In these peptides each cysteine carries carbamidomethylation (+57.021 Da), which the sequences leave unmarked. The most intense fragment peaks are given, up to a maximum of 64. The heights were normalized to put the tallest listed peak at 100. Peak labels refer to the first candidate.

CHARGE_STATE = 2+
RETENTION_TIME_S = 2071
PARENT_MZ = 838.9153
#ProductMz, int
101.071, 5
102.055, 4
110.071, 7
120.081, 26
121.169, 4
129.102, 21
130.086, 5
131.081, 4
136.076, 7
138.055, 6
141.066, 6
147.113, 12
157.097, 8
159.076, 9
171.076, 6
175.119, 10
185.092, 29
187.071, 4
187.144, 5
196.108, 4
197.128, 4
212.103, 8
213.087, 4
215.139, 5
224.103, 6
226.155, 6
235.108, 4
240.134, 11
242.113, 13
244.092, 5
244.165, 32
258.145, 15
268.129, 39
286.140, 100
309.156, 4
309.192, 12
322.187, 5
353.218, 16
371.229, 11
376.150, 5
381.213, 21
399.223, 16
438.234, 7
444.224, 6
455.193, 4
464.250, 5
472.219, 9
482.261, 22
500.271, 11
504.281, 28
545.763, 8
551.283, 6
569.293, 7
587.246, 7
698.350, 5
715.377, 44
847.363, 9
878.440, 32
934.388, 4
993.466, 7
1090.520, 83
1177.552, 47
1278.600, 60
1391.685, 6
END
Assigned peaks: 147.113 [y1 +K], 244.165 [y2 +P], 504.281 [y4 +PY], 715.377 [y6 +PN], 878.440 [y7 +Y], 993.466 [y8 +D], 1090.520 [y9 +P], 545.763 [y9 2+], 1177.552 [y10 +S], 1278.600 [y11 +T], 1391.685 [y12 +I], 185.092 [b2 +[Delta:H(2)C(2)]-TG], 286.140 [b3 +T], 399.223 [b4 +I], 500.271 [b5 +T], 129.102 [y1-H2O], 130.086 [y1-NH3], 226.155 [y2-H2O], 698.350 [y6-NH3], 268.129 [b3-H2O], 381.213 [b4-H2O], 482.261 [b5-H2O], 569.293 [b6-H2O], 157.097 [a2], 258.145 [a3], 371.229 [a4], 131.081 [internal-GT-CO], 141.066 [internal-GT-H2O], 159.076 [internal-GT], 187.144 [internal-TI-CO], 197.128 [internal-TI-H2O], 212.103 [internal-PN], 213.087 [internal-PD], 215.139 [internal-TI], 309.156 [internal-PNP], 376.150 [internal-PDY], 472.219 [internal-YPNP], 587.246 [internal-PDYPN], 136.076 [immonium Y]
Putative peptide: [Delta:H(2)C(2)]-TGTITSPDYPNPYPK - 70%

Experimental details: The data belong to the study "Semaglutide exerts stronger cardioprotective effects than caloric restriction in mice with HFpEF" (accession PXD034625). Organism of origin: Mus musculus. Aged female mice were fed a high-fat diet with angiotensin II infusion to model HFpEF, then treated with semaglutide, vehicle or pair feeding, and compared with chow controls. Left ventricle and plasma proteomes were measured. Recorded for this sample: material: blood plasma. The peptides come from proteins digested with trypsin. How were the ions fragmented? By HCD.